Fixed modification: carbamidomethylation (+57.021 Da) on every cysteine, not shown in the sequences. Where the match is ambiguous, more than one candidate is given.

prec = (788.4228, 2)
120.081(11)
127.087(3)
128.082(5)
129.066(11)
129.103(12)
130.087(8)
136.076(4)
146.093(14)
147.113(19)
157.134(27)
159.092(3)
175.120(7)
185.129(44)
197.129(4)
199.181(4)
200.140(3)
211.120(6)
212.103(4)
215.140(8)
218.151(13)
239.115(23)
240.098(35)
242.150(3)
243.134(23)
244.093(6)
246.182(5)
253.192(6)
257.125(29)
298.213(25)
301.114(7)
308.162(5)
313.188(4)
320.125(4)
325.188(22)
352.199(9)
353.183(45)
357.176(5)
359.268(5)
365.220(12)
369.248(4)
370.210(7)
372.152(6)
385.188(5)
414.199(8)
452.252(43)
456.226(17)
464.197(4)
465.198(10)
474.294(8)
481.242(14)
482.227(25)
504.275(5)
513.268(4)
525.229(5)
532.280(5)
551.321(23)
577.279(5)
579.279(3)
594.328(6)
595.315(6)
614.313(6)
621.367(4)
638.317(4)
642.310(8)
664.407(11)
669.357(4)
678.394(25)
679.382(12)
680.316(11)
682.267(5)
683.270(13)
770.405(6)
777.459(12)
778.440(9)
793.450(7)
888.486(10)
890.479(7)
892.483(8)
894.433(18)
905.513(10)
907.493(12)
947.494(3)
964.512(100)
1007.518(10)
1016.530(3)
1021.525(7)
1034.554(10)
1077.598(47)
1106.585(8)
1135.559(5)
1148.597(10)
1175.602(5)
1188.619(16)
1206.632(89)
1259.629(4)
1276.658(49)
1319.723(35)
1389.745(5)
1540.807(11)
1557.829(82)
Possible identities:
1. QQIEIGNEIVSFAK	near certain
PTMs: none; Elemental formula: C70H114N18O23; Calculated mass: 1574.8304 Da; Precursor mass error: +0.4 ppm; Matched intensity: 53%; Bond coverage: 12 of 13; Protein's organism: Enterobacter cloacae; Precursor neutral mass: 1574.831 Da
Assigned peaks:
y1 +K 147.113
y2 +A 218.151
y3 +F 365.220
y4 +S 452.252
y5 +V 551.321
y6 +I 664.407
y7 +E 793.450
y8 +N 907.493
y9 +G 964.512
y10 +I 1077.598
y11 +E 1206.632
y12 +I 1319.723
b2 +QQ 257.125
b3 +I 370.210
b6 +EIG 669.357
y1-H2O 129.103
y1-NH3 130.087
y2-H2O 200.140
y9-NH3 947.494
b2-H2O 239.115
b2-NH3 240.098
b3-H2O 352.199
b3-NH3 353.183
b4-H2O 481.242
b4-NH3 482.227
b5-H2O 594.328
b5-NH3 595.315
b8-H2O 894.433
b9-H2O 1007.518
b10-H2O 1106.585
IE-CO internal 215.140
QI internal 242.150
IE internal 243.134
NE internal 244.093
GNE internal 301.114
NEI internal 357.176
EIGN internal 414.199
imm(F) 120.081

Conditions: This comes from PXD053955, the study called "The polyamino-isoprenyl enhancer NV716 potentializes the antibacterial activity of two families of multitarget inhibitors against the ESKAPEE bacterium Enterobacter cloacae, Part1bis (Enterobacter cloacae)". Source species: Enterobacter cloacae. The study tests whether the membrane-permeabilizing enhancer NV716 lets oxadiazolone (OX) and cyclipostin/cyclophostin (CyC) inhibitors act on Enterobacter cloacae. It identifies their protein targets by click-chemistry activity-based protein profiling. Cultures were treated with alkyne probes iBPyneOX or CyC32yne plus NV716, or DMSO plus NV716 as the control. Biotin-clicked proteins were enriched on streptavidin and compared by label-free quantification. Conditions of this sample: strain: ATCC 23355; material: cell lysate; extract: streptavidin enrichment of click-labelled proteins. Digestion protease: trypsin. Tandem mass spectra were obtained on Q Exactive Plus. Where isotope peaks gave a fragment's charge, it was converted to its singly charged m/z.